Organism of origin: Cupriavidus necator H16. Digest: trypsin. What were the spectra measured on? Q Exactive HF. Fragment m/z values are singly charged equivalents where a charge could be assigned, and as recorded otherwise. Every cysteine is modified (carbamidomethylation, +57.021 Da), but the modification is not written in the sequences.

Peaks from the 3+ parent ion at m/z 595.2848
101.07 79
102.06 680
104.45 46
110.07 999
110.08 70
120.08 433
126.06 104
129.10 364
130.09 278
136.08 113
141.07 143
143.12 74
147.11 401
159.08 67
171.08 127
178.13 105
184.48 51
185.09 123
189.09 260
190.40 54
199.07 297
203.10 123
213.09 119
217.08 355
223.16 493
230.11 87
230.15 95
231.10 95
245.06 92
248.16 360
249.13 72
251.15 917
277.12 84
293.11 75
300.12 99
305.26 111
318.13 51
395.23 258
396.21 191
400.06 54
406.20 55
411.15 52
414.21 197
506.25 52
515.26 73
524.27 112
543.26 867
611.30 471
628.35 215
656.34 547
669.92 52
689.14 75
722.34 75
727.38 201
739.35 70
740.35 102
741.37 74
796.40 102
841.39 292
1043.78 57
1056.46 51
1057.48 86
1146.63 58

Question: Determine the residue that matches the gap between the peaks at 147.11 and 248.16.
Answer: Spacing 101.05 -> threonine (T), residue mass 101.05.

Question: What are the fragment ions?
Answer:
110.07 imm. H
251.15 b2
543.26 b4
102.06 imm. E
656.34 b5
223.16 a2
611.30 y5
120.08 imm. F
147.11 y1
129.10 y1-H2O
248.16 y2
217.08 internal SE
199.07 internal SE-H2O
841.39 y7
130.09 y1-NH3
189.09 internal SE-CO
395.23 y3
628.35 a5
727.38 b6
414.21 b3
396.21 b3-H2O
141.07 internal AS-H2O
203.10 internal ET-CO
213.09 internal ET-H2O
136.08 imm. Y
524.27 y4
740.35 y6
796.40 b7-H2O
300.12 internal SET-H2O
230.15 y2-H2O
231.10 internal ET
277.12 internal EF
293.11 internal YE
722.34 y6-H2O
515.26 a4
249.13 internal FT
159.08 internal AS
406.20 internal LYE
318.13 internal SET

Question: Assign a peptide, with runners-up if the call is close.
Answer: HLYEIASETQ(+0.98)SEFTK [very high, 99%]

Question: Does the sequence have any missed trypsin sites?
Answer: None present.

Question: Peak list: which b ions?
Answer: b2, b3, b4, b5 and b6.

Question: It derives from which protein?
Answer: Phasin (phaP1, Q0KBV4), residues 85 to 99.

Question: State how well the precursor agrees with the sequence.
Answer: Error in ppm: +0.8 (calculated m/z 595.2843).